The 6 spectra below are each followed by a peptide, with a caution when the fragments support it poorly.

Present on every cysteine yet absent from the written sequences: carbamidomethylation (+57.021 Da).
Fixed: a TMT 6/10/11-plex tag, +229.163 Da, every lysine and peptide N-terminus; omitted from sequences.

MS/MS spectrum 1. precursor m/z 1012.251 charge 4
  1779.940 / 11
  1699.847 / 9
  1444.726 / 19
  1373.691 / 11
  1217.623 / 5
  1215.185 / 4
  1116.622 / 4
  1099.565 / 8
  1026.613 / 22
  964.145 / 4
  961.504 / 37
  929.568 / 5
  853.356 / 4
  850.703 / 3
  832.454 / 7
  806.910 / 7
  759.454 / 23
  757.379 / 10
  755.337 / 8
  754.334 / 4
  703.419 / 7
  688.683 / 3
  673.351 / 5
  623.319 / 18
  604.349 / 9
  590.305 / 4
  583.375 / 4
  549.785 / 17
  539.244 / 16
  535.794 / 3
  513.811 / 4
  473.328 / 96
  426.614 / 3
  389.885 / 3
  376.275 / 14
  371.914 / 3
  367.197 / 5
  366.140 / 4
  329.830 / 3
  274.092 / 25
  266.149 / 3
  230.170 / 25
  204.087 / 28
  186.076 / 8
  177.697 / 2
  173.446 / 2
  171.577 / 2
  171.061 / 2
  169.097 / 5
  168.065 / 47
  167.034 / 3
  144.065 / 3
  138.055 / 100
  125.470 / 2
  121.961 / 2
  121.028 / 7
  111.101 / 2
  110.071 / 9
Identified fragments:
  473.328 y2
  961.504 b7
  230.170 cleaved tag
  759.454 y5
  1026.613 y8
  1444.726 b11
  623.319 b9^2
  549.785 b8^2
  539.244 PPATGD internal
  376.275 y1
  1779.940 y16
  1373.691 b10
  757.379 b12-H3PO4^2
  604.349 b4
  1699.847 b14-H3PO4
  110.071 Imm-H
  806.910 b13-H3PO4^2
  832.454 b6
  703.419 b5
  169.097 AP internal
  929.568 y7
  367.197 PPAT internal
  583.375 y3-H2O
  513.811 y8^2
  266.149 APP internal
Peptide matches:
- TSSVVEEHFQAS[+79.9663]VSPTEAAPPATGDQSPGLGTQPK - 95%
PTMs: phosphorylation on S12
Chemical formula: C166[13C]8H276N43[15N]2O63P
Explained intensity: 56%
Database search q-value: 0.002
Neutral mass: 4044.975 Da

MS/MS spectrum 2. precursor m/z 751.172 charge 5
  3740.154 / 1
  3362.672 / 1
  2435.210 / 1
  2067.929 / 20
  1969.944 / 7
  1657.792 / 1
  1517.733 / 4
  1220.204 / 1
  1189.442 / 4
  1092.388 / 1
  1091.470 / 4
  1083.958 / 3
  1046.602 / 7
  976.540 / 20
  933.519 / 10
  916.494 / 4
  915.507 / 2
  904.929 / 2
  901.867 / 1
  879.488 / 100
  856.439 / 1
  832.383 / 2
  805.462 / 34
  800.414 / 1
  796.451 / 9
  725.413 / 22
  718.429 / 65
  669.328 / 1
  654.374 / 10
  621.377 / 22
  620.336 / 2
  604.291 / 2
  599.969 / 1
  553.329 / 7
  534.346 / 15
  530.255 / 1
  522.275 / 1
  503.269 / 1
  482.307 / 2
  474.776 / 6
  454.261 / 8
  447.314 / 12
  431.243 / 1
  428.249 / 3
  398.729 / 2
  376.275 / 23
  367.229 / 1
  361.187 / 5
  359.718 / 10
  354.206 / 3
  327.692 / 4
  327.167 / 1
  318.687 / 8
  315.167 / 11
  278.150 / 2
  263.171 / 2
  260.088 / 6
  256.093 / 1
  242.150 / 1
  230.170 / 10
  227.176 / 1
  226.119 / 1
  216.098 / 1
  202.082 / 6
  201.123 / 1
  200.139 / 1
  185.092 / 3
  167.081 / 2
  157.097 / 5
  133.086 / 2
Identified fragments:
  879.488 b7-H3PO4
  718.429 y5
  805.462 y6
  376.275 y1
  725.413 b5
  621.377 y4
  2067.929 b19-H3PO4
  976.540 b8-H3PO4
  534.346 y3
  447.314 y2
  315.167 LSN internal
  933.519 y7
  230.170 cleaved tag
  359.718 y5^2
  654.374 b4
  796.451 b6
  318.687 b4-H2O^2
  454.261 b2
  553.329 b3
  1046.602 y8
  260.088 SGD internal
  202.082 SN internal
  157.097 SP-CO internal
  916.494 y7-NH3
  327.692 b4^2
  428.249 LLSN internal
  354.206 b5-H2O^2
  185.092 SP internal
  915.507 y7-H2O
  167.081 SP-H2O internal
  398.729 b6^2
  904.929 b16-H3PO4^2
  242.150 LQ internal
  201.123 VT internal
  216.098 QS internal
  227.176 LL internal
  669.328 b11-H3PO4^2
  367.229 b1
Peptide matches:
- HSVTAAT[+79.9663]PPPS[+79.9663]PTSGESGDLLSNLLQSPSSAK - 90%
PTMs: phosphorylation on T7 and phosphorylation on S11
Chemical formula: C149[13C]8H259N39[15N]2O60P2
Explained intensity: 87%
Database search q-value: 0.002
Neutral mass: 3750.824 Da

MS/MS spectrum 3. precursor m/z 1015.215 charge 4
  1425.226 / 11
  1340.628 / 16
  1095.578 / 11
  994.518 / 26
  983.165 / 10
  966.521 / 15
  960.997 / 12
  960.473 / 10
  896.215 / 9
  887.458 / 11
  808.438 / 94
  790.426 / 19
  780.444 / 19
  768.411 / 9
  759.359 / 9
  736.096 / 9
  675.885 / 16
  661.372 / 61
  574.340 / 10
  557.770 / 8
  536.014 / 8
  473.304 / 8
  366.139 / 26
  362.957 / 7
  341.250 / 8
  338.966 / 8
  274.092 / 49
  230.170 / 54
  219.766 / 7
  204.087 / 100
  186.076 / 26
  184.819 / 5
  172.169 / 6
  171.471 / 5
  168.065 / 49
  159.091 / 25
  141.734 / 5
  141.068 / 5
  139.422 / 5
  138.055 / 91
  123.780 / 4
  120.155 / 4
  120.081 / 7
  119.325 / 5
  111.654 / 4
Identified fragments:
  808.438 b6
  661.372 b5
  230.170 cleaved tag
  994.518 b7
  159.091 Imm-W
  790.426 b6-H2O
  780.444 a6
  675.885 y8^2
  966.521 a7
  574.340 b4
  120.081 Imm-F
Peptide matches:
- STGVSFWTQDSDENEQEQQS[+79.9663]DTEEGSNKK - 40%
- STGVSFWTQDS[+79.9663]DENEQEQQSDTEEGSNKK - 40%
- STGVSFWT[+79.9663]QDSDENEQEQQSDTEEGSNKK - 5%
Neutral mass: 4056.831 Da

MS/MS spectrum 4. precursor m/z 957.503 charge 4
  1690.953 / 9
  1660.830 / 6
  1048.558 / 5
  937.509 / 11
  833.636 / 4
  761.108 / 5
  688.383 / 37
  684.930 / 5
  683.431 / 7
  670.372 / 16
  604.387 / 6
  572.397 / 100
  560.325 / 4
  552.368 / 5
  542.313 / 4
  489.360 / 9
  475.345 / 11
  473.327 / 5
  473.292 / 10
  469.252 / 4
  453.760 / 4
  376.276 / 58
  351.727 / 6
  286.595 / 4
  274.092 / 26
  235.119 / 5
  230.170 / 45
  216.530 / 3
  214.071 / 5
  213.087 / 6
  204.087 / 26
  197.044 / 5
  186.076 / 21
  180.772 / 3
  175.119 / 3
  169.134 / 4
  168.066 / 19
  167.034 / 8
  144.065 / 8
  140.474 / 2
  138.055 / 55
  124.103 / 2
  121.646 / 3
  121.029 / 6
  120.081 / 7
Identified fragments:
  572.397 y3
  376.276 y1
  230.170 cleaved tag
  688.383 b5
  670.372 b5-H2O
  475.345 y2
  473.292 b3
  1690.953 b13-H3PO4
  683.431 y4-H2O
  120.081 Imm-F
  552.368 PPK internal
  560.325 b4
  542.313 b4-H2O
Peptide matches:
- GSVSQPST[+79.9663]PSPPKPTGIFQTSANSSFEPVK - 35%
- GSVSQPSTPS[+79.9663]PPKPTGIFQTSANSSFEPVK - 10%
- GSVSQPS[+79.9663]TPSPPKPTGIFQTSANSSFEPVK - 10%
Neutral mass: 3825.983 Da

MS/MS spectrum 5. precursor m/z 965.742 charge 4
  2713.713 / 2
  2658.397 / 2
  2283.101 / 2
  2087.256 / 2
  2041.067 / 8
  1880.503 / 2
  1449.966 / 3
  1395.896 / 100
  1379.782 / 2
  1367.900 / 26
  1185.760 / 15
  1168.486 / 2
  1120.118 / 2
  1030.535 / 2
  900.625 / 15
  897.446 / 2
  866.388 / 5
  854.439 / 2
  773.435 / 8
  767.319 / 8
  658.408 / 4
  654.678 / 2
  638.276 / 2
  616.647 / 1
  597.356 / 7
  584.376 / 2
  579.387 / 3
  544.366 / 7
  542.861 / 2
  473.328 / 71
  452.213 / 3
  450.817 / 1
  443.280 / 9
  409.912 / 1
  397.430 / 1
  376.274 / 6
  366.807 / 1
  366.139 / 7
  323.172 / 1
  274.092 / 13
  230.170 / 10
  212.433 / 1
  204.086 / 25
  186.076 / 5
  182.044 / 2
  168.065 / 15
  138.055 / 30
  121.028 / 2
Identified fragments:
  1395.896 b9
  473.328 y2
  1367.900 a9
  1185.760 b7
  900.625 b4
  230.170 cleaved tag
  773.435 y5
  544.366 y3
  376.274 y1
  658.408 y4
  452.213 PPQE internal
  1030.535 y7
  584.376 b7-H2O^2
  542.861 b6^2
  638.276 PPQEGE internal
  450.817 b4^2
  323.172 PPQ internal
Peptide matches:
- SILKPSTPIPPQEGEEVGES[+79.9663]SEEQDNAPK - 50%
- SILKPSTPIPPQEGEEVGESS[+79.9663]EEQDNAPK - 40%
Neutral mass: 3858.939 Da

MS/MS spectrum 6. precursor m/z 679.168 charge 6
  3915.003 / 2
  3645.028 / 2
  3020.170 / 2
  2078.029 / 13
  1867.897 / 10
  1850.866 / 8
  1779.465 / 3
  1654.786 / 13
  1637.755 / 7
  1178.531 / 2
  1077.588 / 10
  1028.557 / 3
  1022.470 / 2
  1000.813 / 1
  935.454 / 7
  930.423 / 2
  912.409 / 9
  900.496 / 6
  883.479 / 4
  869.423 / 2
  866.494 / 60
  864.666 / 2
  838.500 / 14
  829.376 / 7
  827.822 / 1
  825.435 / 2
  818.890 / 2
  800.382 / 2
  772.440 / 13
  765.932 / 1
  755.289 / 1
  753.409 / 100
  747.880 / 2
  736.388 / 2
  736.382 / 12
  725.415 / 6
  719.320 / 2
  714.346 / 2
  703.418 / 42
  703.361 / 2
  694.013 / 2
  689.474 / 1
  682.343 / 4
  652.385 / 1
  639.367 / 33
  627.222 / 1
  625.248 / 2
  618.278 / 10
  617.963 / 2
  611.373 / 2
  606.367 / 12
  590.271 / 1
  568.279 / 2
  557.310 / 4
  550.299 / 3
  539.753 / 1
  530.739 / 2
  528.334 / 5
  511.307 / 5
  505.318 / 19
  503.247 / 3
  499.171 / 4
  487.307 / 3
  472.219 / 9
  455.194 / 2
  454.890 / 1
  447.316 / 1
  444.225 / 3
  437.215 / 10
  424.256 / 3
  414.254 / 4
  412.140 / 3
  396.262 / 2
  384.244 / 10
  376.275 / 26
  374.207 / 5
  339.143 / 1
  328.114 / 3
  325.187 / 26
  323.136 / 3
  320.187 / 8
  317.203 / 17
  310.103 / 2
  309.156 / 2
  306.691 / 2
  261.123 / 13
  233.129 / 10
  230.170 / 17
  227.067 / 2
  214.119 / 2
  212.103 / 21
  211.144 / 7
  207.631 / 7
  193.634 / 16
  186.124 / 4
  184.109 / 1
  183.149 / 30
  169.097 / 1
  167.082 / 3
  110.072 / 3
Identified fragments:
  753.409 b5
  866.494 b6
  703.418 y4
  639.367 b4
  183.149 IP-CO internal
  325.187 NIP internal
  376.275 y1
  212.103 PN internal
  505.318 y2
  230.170 cleaved tag
  317.203 b1
  838.500 a6
  772.440 y5-H3PO4
  2078.029 y17-H3PO4
  1654.786 y13-H3PO4
  261.123 PY internal
  606.367 y3
  736.382 b5-NH3
  618.278 PYLED internal
  1077.588 b8
  233.129 PY-CO internal
  437.215 PPQN internal
  1867.897 y15-H3PO4
  472.219 PNPY internal
  211.144 IP internal
  725.415 a5
  900.496 y6-H3PO4
  374.207 PYL internal
  511.307 b3
  414.254 b2
  186.124 NV-CO internal
  424.256 VPIN internal
  412.140 CGGH internal
  1028.557 y7-H3PO4
  110.072 Imm-H
  550.299 PPQNI internal
  503.247 PYLE internal
  487.307 y2-H2O
  214.119 NV internal
  714.346 PNPYLE internal
  747.880 y12-H3PO4^2
  719.320 PYLEDT internal
  309.156 PNP internal
  611.373 a4
  184.109 PN-CO internal
  339.143 GGHS internal
Peptide matches:
- SPPQNIPNPYLEDTVPINVCGGHSQQQS[+79.9663]PTEK - 99%
PTMs: phosphorylation on S28
Chemical formula: C167[13C]8H276N45[15N]2O60PS
Explained intensity: 78%
Neutral mass: 4068.964 Da

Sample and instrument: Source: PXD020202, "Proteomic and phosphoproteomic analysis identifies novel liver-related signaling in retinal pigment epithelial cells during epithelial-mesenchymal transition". The material is from Homo sapiens. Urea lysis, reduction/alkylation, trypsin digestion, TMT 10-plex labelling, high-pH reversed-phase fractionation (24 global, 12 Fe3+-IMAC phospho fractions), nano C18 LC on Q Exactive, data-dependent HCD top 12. Proteins were digested with trypsin. Instrument = Q Exactive. Processing: isotope clusters collapsed and converted to charge 1; other peaks left as measured.